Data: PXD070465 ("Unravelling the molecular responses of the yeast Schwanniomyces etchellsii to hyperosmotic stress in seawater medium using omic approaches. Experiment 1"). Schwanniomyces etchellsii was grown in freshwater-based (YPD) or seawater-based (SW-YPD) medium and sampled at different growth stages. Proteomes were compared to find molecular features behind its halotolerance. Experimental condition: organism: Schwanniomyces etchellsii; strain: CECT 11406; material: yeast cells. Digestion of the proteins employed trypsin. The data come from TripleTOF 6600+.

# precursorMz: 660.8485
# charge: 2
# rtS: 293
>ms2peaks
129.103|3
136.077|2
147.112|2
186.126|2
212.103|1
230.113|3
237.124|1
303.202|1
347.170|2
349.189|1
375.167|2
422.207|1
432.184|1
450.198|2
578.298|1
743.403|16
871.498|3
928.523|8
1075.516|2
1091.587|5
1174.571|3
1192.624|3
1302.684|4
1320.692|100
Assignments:
129.10  y1-H2O
136.08  immonium Y
147.11  y1
212.10  b3-H2O
230.11  b3
303.20  y3
349.19  internal-YGK
375.17  b4-H2O
432.18  b5-H2O
450.20  b5
578.30  b6
743.40  y7
871.50  y8
928.52  y9
1075.52  b11
1091.59  y10
1174.57  b12
1192.62  y11
1320.69  prec
Proposed peptides:
- GATYGKPTNQGVK - 99%
Modified residues: none | Elemental formula: C57H93N17O19 | Mass error: -0.7 ppm | Cleavages seen: 8 of 12 | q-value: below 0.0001 | Stretches of unproven order: G1-A2, P7-Q10